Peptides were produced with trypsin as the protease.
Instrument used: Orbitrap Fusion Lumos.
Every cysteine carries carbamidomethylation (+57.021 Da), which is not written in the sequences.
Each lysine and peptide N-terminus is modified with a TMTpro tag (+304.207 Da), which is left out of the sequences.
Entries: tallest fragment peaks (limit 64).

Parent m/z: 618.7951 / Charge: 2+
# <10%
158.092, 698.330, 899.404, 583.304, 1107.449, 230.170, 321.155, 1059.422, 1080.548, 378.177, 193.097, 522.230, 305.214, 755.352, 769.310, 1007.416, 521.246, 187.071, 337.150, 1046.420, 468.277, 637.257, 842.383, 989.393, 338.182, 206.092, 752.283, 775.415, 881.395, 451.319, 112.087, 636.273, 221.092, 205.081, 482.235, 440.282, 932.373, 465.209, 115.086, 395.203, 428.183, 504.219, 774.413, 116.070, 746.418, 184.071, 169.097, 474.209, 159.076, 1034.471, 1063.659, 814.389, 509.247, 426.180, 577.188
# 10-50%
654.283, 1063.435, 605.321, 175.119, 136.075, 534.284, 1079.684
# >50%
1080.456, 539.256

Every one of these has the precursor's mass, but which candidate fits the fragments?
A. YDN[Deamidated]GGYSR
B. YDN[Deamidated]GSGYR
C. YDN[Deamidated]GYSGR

Choice B (YDN[Deamidated]GSGYR).

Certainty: 0.99
Peak labels:
- 112.087: imm. R-NH3
- 136.075: imm. Y
- 158.092: y1-NH3
- 175.119: y1
- 193.097: int(GY-CO)
- 221.092: int(GY)
- 305.214: whole tag
- 321.155: y2-NH3
- 338.182: y2
- 378.177: y3-NH3
- 395.203: y3
- 440.282: a1
- 465.209: y4-NH3
- 468.277: b1
- 482.235: y4
- 521.246: y5-H2O
- 522.230: y5-NH3
- 539.256: y5
- 583.304: b2
- 636.273: y6-H2O
- 637.257: y6-NH3
- 654.283: y6
- 698.330: b3
- 752.283: y7-NH3
- 755.352: b4
- 769.310: y7
- 814.389: a5
- 842.383: b5
- 881.395: b6-H2O
- 899.404: b6